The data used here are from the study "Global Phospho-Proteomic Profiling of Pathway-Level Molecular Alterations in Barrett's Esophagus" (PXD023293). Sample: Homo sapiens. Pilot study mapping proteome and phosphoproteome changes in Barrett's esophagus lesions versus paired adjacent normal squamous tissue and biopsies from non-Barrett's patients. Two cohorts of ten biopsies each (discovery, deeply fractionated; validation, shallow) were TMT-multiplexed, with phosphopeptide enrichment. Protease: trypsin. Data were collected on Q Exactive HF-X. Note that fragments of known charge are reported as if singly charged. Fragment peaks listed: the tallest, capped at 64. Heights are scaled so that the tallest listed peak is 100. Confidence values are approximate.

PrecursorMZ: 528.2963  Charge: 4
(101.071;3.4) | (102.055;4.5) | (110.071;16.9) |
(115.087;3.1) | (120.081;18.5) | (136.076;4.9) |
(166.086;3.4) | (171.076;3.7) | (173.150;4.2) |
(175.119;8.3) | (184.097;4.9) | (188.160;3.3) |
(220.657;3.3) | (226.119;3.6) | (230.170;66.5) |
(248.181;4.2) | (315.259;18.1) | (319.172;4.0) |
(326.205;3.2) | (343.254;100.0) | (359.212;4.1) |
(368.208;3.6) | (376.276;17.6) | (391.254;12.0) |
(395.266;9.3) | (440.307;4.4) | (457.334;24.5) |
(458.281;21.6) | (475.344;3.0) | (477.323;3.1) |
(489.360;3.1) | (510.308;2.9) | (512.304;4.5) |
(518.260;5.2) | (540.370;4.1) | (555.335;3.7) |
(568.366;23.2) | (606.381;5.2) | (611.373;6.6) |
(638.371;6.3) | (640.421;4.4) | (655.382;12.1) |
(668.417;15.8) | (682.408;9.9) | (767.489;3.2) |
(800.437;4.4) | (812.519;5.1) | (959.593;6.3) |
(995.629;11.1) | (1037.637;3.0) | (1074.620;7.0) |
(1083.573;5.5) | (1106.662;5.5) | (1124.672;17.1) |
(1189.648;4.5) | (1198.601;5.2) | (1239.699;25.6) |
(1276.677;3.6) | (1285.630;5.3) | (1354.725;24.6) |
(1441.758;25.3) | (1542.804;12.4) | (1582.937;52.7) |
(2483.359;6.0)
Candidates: {"(tmt)-LPQTSDDEK(tmt)K(tmt)DF": "confident"}
Formula: C85[13C]12H155N18[15N]3O30 | Theoretical neutral mass: 2109.1562 Da | Error: -0.1 ppm | Share of listed intensity explained: 53% | Cleavages seen: 10 of 11 | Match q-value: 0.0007 | Protein match: SRA stem-loop-interacting RNA-binding protein, mitochondrial (SLIRP, Q9GZT3) | Neutral mass: 2109.156 Da | Residues whose order the peaks leave open: K10-D11
Peak labels:
166.09 y1 +F
638.37 y3 +K(tmt)D
995.63 y4 +K(tmt)
1124.67 y5 +E
1239.70 y6 +D
1354.73 y7 +D
1441.76 y8 +S
1542.80 y9 +T
343.25 b1 +(tmt)-L
440.31 b2 +P
568.37 b3 +Q
1106.66 y5-H2O
315.26 a1
540.37 a3
226.12 internal PQ
959.59 internal DEK(tmt)K(tmt)
101.07 immonium Q
102.06 immonium E
120.08 immonium F
230.17 whole tag